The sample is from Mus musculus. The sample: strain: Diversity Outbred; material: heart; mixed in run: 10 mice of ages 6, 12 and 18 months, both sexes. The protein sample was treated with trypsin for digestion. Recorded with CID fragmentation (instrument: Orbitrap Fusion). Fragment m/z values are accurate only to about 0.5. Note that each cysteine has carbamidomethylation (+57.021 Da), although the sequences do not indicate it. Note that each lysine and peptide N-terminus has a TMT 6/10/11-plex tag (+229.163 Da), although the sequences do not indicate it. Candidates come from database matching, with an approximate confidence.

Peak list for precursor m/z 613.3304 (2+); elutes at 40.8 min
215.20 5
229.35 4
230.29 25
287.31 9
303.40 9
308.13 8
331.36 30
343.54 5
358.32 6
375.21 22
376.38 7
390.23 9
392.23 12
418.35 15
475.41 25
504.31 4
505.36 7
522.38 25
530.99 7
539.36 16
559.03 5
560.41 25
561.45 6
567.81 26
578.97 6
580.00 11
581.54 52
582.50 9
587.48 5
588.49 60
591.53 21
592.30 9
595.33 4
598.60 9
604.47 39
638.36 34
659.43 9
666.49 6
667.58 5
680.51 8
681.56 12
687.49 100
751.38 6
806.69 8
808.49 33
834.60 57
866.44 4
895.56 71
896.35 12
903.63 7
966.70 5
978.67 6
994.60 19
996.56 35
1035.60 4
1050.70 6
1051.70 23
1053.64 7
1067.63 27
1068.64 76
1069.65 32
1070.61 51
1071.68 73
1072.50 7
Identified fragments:
* 215.20 = y2-NH3
* 303.40 = a1
* 331.36 = b1
* 375.21 = y3-NH3
* 390.23 = a2
* 392.23 = y3
* 418.35 = b2
* 475.41 = b3
* 522.38 = y4-NH3
* 539.36 = y4
* 588.49 = b4
* 604.47 = precursor-H2O++
* 638.36 = y5
* 687.49 = b5
* 751.38 = y6
* 808.49 = y7
* 834.60 = b6
* 895.56 = y8
* 966.70 = a7
* 994.60 = b7
* 1051.70 = b8
Proposed peptide: TSGIVFCGR - 0.99
Modifications: only the fixed ones; Formula: C50[13C]4H89N14[15N]O15S; Calculated mass: 1224.6488 Da; Mass error: -2.1 ppm; Cleavages seen: 8 of 8; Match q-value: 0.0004; Protein: NK13 (Serpinb6b, O08804)